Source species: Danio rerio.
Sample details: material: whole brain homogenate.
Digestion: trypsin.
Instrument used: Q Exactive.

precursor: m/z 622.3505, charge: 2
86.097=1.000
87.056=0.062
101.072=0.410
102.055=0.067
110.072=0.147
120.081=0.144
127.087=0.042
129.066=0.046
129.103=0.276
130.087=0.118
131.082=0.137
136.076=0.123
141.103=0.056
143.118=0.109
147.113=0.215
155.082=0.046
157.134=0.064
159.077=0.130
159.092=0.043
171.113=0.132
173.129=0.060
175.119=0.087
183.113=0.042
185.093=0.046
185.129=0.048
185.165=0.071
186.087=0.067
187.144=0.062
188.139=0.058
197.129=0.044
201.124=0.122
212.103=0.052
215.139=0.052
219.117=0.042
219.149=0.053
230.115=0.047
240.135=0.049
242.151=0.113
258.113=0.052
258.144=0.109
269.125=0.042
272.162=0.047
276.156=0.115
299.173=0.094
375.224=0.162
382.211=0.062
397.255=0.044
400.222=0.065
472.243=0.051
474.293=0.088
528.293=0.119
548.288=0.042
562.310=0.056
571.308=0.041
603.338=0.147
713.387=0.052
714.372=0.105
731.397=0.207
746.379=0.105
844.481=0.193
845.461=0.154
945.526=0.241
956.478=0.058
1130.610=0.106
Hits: {"LGQTLQEVVEK": "99%"}
Modified residues: none
Cleavages seen: 10 of 10
Taxon: Danio rerio
Precursor neutral mass: 1242.686 Da
Interpreted peaks:
86.097=1.000 = L/I immonium
87.056=0.062 = unknown
101.072=0.410 = Q immonium
102.055=0.067 = E immonium
110.072=0.147 = unknown
120.081=0.144 = unknown
127.087=0.042 = unknown
129.066=0.046 = unknown
129.103=0.276 = y1-H2O
130.087=0.118 = y1-NH3
131.082=0.137 = unknown
136.076=0.123 = unknown
141.103=0.056 = unknown
143.118=0.109 = a2
147.113=0.215 = y1
155.082=0.046 = unknown
157.134=0.064 = unknown
159.077=0.130 = unknown
159.092=0.043 = unknown
171.113=0.132 = b2
173.129=0.060 = unknown
175.119=0.087 = unknown
183.113=0.042 = unknown
185.093=0.046 = unknown
185.129=0.048 = unknown
185.165=0.071 = unknown
186.087=0.067 = internal-GQ
187.144=0.062 = internal-TL-CO
188.139=0.058 = unknown
197.129=0.044 = internal-TL-H2O
201.124=0.122 = unknown
212.103=0.052 = internal-QT-H2O
215.139=0.052 = internal-TL
219.117=0.042 = unknown
219.149=0.053 = unknown
230.115=0.047 = internal-QT
240.135=0.049 = unknown
242.151=0.113 = internal-LQ
258.113=0.052 = unknown
258.144=0.109 = y2-H2O
269.125=0.042 = unknown
272.162=0.047 = unknown
276.156=0.115 = y2
299.173=0.094 = b3
375.224=0.162 = y3
382.211=0.062 = b4-H2O
397.255=0.044 = unknown
400.222=0.065 = b4
472.243=0.051 = internal-TLQE
474.293=0.088 = y4
528.293=0.119 = y9-H2O²⁺
548.288=0.042 = unknown
562.310=0.056 = unknown
571.308=0.041 = unknown
603.338=0.147 = y5
713.387=0.052 = y6-H2O
714.372=0.105 = y6-NH3
731.397=0.207 = y6
746.379=0.105 = unknown
844.481=0.193 = y7
845.461=0.154 = unknown
945.526=0.241 = y8
956.478=0.058 = unknown
1130.610=0.106 = y10